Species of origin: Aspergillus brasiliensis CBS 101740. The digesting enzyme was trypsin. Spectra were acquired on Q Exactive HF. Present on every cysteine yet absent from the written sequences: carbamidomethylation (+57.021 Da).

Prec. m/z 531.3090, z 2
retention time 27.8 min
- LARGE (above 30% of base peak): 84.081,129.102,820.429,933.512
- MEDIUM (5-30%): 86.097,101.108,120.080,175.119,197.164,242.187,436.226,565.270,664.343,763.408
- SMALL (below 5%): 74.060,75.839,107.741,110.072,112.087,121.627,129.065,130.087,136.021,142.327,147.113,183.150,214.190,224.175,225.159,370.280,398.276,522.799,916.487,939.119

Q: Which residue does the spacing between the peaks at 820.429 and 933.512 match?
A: Measured gap 113.083 versus residue mass 113.084: a match to leucine or isoleucine (L/I).

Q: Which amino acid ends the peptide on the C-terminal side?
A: R, arginine.

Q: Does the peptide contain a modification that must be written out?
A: No.

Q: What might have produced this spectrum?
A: {"KLGVVEFNR": "99%"}

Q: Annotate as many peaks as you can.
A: 84.081 immonium K-NH3, 820.429 y7, 933.512 y8, 664.343 y5, 86.097 immonium L/I, 175.119 y1, 565.270 y4, 101.108 a1, 120.080 immonium F, 436.226 y3, 242.187 b2, 763.408 y6, 224.175 b2-H2O, 370.280 a4, 522.799 parent-NH3 2+, 398.276 b4, 225.159 b2-NH3, 112.087 immonium R-NH3, 214.190 a2, 916.487 y8-NH3

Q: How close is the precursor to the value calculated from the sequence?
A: Referenced to the computed m/z of 531.3087, the error is +0.5 ppm.

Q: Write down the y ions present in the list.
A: y1, y3, y4, y5, y6, y7 and y8.

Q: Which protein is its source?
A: Acetoacetate decarboxylase (ASPBRDRAFT_666359, A0A1L9U340), residues 117 to 125.